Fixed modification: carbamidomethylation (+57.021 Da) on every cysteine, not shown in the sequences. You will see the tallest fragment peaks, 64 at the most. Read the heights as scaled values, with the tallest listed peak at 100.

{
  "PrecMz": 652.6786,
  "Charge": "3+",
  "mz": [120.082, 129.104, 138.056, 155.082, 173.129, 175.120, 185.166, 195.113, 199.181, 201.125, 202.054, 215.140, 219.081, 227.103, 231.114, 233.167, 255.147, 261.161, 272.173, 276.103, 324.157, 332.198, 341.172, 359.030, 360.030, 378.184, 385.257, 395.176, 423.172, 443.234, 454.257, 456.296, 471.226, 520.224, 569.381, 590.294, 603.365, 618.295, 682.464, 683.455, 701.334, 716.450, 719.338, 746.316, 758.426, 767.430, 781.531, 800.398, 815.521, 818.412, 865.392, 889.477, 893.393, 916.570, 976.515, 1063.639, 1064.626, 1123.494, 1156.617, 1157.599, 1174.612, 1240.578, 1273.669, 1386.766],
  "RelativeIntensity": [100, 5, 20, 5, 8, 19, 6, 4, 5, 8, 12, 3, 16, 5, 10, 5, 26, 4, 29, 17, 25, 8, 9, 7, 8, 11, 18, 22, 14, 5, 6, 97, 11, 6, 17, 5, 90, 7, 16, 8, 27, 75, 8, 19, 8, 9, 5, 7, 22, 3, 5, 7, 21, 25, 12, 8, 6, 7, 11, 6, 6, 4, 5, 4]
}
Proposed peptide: AM[Oxidation]GFPPEFFTVLFAIPR
Assignment confidence: high
Alternative assignments: none found
Theoretical neutral mass: 1955.0015 Da | Precursor error: +6.4 ppm | Intensity explained: 74% | Backbone bonds with an ion: 14 of 16 | Order not shown by the fragments: A1-M2, P6-E7
Fragment annotation: imm. F at 120.082, y4 at 456.296, y5 at 603.365, y6 at 716.450, y2 at 272.173, y2-NH3 at 255.147, y8 at 916.570, internal PPE at 324.157, y7 at 815.521, a4 at 395.176, b8 at 893.393, b7 at 746.316, y1 at 175.120, y3 at 385.257, b3 at 276.103, b2 at 219.081, b4 at 423.172, internal FPPE at 471.226, y13 2+ at 767.430, internal LFA at 332.198, y13-H2O 2+ at 758.426, internal TV at 201.125, y9 at 1063.639, internal TV-CO at 173.129, internal PPEFF at 618.295, b10-H2O at 1123.494, b5 at 520.224, internal PE at 227.103, b2-CH4SO at 155.082, internal LF-CO at 233.167, a8 at 865.392, internal LF at 261.161, b11 at 1240.578, internal PP at 195.113

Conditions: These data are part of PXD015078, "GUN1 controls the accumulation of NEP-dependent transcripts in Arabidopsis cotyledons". Species of origin: Arabidopsis thaliana. Sample details: strain: Col-0; genotype: wild type; material: seedlings (cotyledons); treatment: lincomycin; time: 6 days after sowing; extract: soluble protein fraction. Digestion: trypsin. The measurements were made on Q Exactive.